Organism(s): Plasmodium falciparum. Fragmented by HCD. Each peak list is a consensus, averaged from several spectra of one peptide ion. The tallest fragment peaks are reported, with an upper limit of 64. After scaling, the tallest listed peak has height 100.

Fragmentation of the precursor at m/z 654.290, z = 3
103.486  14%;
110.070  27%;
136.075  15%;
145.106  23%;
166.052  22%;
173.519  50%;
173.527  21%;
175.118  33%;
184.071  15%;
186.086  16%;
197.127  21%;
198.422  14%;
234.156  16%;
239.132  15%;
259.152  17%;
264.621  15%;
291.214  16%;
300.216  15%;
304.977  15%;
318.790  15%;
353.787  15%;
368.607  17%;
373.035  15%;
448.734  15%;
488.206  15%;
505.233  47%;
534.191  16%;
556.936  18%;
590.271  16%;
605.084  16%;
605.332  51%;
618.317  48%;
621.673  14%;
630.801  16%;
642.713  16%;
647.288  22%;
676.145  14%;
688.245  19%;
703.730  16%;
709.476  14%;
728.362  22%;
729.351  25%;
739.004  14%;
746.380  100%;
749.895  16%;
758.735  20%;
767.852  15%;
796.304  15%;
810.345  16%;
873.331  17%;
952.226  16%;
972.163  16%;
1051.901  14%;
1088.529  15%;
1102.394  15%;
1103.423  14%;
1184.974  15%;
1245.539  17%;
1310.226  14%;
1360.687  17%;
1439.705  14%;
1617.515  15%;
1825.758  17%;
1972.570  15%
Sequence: (itraq4)-ST(ph)M(ox)QGQDNIQINSER, probability 55% / (itraq4)-S(ph)TM(ox)QGQDNIQINSER, probability 45%
The peaks do not settle the modification site.
Peak annotations for the leading candidate: y6 (746.380), y5 (618.317), y4 (505.233), y1 (175.118), y6-NH3 (729.351), intact tag (145.106), b5-H3PO4 (647.288), y6-H2O (728.362), b4 (688.245), b6 (873.331), b4-H3PO4 (590.271), y4-NH3 (488.206), b8 (1102.394), y9 (1088.529)